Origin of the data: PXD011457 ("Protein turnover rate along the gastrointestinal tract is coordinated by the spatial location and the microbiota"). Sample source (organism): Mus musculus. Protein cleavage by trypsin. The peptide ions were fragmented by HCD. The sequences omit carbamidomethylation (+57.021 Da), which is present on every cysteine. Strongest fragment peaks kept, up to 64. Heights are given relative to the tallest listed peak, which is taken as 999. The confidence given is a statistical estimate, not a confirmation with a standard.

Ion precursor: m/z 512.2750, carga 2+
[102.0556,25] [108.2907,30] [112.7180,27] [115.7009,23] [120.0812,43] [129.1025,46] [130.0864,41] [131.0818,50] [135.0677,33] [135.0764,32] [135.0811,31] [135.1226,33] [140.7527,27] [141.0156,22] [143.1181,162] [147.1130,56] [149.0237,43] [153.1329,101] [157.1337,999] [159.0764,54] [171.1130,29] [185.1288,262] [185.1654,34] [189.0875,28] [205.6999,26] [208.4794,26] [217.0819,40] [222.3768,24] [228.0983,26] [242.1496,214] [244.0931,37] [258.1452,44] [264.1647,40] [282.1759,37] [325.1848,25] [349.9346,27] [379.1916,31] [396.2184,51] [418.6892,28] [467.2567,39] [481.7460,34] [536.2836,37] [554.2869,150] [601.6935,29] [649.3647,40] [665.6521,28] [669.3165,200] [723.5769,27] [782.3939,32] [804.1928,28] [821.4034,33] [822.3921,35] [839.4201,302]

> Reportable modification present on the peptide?
Yes, as follows: a heavy SILAC label on K10.

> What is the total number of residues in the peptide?
10 amino acid residues.

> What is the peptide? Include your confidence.
* ALGLDSANEK[Label:13C(6)] [almost certain]

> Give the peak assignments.
imm(E) at 102.0556, int SA-CO at 131.0818, y1-H2O at 135.1226, int LG-CO at 143.1181, y1 at 153.1329, a2 at 157.1337, int SA at 159.0764, int LG at 171.1130, b2 at 185.1288, b3 at 242.1496, int NE at 244.0931, y2-H2O at 264.1647, y2 at 282.1759, y3-NH3 at 379.1916, y3 at 396.2184, y4 at 467.2567, y5 at 554.2869, y6 at 669.3165, y7 at 782.3939, y8-H2O at 821.4034, y8-NH3 at 822.3921, y8 at 839.4201

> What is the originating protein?
Peptidyl-prolyl cis-trans isomerase FKBP5 (Fkbp5, Q64378), residues 343 to 352.

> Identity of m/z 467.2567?
The ion observed at m/z 467.2567 is y4. It represents the last 4 residues (ANEK), charge 1+.

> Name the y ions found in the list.
y1, y2, y3, y4, y5, y6, y7 and y8.